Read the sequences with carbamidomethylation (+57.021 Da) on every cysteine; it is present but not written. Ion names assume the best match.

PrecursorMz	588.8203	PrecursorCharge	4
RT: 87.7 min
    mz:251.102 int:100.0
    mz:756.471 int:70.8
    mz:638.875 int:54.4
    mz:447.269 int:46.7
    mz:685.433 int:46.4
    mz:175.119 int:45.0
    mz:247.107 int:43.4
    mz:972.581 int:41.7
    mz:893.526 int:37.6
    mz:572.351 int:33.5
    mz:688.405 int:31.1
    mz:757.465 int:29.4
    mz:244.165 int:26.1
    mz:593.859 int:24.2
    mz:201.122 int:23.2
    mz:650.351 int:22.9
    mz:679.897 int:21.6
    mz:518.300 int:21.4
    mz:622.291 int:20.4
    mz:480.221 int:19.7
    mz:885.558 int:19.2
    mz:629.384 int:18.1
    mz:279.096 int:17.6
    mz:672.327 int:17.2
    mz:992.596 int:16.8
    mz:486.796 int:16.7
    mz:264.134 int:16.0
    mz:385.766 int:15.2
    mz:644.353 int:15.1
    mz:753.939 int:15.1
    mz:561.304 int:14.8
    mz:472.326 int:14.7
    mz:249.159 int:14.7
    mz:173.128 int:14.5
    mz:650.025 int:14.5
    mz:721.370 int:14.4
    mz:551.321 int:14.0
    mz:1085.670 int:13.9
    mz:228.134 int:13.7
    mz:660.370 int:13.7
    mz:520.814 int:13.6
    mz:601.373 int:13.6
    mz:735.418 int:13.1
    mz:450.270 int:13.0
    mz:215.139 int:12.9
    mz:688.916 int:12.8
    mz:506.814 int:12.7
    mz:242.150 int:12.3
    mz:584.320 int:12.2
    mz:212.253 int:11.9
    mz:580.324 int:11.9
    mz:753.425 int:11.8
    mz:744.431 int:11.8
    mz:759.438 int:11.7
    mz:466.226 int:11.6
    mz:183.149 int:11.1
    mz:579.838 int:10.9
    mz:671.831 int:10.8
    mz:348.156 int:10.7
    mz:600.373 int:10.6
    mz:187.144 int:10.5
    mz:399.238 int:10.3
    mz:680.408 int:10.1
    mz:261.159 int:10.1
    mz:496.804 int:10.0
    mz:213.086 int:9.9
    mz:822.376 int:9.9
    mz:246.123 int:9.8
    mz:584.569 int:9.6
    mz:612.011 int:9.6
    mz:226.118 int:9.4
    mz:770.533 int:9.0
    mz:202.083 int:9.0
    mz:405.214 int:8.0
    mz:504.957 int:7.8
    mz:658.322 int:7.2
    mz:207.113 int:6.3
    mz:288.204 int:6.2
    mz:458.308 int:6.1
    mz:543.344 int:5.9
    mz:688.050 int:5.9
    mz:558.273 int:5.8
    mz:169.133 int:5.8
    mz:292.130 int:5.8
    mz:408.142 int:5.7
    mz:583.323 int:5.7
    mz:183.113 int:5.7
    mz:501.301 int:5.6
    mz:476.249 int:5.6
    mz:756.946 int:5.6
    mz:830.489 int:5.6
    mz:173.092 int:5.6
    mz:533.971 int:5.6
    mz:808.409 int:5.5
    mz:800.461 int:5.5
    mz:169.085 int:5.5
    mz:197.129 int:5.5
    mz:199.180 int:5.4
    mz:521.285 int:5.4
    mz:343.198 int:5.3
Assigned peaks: 175.119 y1; 458.308 y4; 572.351 y5; 685.433 y6; 756.471 y7; 893.526 y8; 447.269 y8++; 992.596 y9; 496.804 y9++; 638.875 y13++; 688.405 y14++; 756.946 y15++; 504.957 y15+++; 800.461 y16++; 533.971 y16+++; 612.011 y18+++; 650.025 y19+++; 292.130 b2; 405.214 b3; 679.897 y14-NH3++; 822.376 b7-H2O; 480.221 b8-H2O++; 558.273 b10-H2O++; 622.291 b12-H2O++; 671.831 b13-H2O++; 672.327 b13-NH3++; 721.370 b14-H2O++; 264.134 a2; 584.320 prec-H2O++++; 584.569 prec-NH3++++; 228.134 internal VGA
Best hit: QYLNSFSHVGAGVVHAINAIVR 99%
Mods: none
Molecular formula: C106H166N32O29
Theoretical neutral mass: 2351.2498 Da
Precursor mass error: +1.0 ppm
Explained intensity: 40%
Source protein: Collagen alpha-2(VI) chain (COL6A2, P12110)
Precursor neutral mass: 2351.252 Da

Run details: Sample from Homo sapiens. Experimental condition: material: lung tissue; clinical group: lung adenocarcinoma tumor; method: nanoLC-MS/MS, Q Exactive Plus, data-dependent, label-free. Precursor fragmentation: HCD.